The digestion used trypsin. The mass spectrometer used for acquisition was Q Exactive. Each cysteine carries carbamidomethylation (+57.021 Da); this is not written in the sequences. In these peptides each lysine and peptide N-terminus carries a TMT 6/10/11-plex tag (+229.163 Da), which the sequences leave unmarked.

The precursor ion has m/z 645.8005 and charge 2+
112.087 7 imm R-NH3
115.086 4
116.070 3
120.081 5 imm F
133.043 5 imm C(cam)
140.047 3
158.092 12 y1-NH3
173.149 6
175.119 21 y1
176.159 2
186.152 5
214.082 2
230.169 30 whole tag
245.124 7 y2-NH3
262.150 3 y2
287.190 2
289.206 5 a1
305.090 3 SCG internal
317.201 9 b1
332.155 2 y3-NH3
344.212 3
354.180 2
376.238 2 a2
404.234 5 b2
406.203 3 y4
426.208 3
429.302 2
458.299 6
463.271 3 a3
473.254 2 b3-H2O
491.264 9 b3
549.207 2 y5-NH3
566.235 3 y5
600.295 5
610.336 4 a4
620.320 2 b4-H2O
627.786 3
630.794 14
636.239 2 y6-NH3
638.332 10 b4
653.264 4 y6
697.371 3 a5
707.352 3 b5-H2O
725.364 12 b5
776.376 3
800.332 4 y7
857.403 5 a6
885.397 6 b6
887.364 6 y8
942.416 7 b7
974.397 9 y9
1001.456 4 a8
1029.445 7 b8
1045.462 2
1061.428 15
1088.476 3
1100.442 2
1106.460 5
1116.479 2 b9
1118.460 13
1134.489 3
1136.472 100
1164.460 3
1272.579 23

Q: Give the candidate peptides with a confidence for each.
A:
1. SSSFSCGSSR [99%]

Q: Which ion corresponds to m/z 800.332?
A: What appears at m/z 800.332 is y7, namely the last 7 residues (FSCGSSR), charge 1+.